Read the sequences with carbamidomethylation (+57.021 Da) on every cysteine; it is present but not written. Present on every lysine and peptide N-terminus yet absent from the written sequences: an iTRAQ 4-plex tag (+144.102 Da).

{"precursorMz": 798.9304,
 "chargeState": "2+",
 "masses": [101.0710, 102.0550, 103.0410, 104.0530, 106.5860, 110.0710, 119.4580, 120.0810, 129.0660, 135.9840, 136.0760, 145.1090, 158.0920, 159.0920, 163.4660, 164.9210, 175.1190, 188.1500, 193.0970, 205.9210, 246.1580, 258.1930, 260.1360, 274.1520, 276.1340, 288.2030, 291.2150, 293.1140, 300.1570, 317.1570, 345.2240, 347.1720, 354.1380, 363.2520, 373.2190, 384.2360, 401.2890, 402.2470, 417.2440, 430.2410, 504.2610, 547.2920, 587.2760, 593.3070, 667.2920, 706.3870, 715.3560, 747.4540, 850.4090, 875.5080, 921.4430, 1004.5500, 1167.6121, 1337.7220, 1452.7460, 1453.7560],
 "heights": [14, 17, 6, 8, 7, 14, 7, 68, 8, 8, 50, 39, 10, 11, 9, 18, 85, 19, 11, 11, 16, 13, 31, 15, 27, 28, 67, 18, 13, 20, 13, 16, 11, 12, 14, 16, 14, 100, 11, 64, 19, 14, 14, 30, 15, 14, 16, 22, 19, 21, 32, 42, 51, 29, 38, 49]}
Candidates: {"DGLYEQAFQLLR": 0.99}
Molecular formula: C70[13C]3H113N18[15N]O21
Explained intensity: 62%
Bond coverage: 10 of 11
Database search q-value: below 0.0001
Taxon: Mus musculus
Order not fixed by the main ion series: F8-Q9
Marked peaks: 402.2470: a3+, 175.1190: y1+, 120.0810: Imm-F, 430.2410: b3+, 1167.6121: y9+, 136.0760: Imm-Y, 1004.5500: y8+, 145.1090: cleaved tag, 921.4430: b7+, 260.1360: b1+, 593.3070: b4+, 1337.7220: y11+, 288.2030: y2+, 276.1340: internal-FQ, 747.4540: y6+, 875.5080: y7+, 317.1570: b2+, 850.4090: b6+, 293.1140: internal-YE, 102.0550: Imm-E, 347.1720: internal-QAF, 401.2890: y3+, 101.0710: Imm-Q, 158.0920: y1-NH3+

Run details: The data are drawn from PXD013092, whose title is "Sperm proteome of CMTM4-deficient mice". The sample is from Mus musculus. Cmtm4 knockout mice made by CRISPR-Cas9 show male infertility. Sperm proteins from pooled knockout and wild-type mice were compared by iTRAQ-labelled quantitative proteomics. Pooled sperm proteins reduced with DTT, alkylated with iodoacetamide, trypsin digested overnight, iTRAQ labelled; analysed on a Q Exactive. Recorded for this sample: material: sperm; itraq mix: Cmtm4 knockout and wild type. For digestion, trypsin was used. Tandem mass spectra were obtained on Q Exactive.